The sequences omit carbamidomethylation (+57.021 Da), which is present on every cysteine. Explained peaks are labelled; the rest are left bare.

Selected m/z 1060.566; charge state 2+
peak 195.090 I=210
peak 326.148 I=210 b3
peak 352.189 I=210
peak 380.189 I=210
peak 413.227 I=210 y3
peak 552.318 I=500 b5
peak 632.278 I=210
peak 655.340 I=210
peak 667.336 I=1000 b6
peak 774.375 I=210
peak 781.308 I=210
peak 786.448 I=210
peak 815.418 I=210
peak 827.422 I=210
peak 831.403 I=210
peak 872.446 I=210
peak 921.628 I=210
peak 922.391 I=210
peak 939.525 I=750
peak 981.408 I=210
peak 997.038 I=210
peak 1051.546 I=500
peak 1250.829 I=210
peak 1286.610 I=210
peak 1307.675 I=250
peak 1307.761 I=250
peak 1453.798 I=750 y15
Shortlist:
1) STHLLDFGPGGVSGLGVLTHR, probability 90%
Calculated mass: 2119.1174 Da; Intensity explained: 33%; Backbone bonds with an ion: 4 of 20; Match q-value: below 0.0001; Measured neutral mass: 2119.117 Da; Residues whose order the peaks leave open: S1-H3, F7-L18, T19-R21

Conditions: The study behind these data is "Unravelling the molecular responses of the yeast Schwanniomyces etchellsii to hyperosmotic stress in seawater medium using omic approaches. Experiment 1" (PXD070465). Sample conditions: organism: Schwanniomyces etchellsii; strain: CECT 11406; material: yeast cells. Digestion protease: trypsin. Data acquired on TripleTOF 6600+.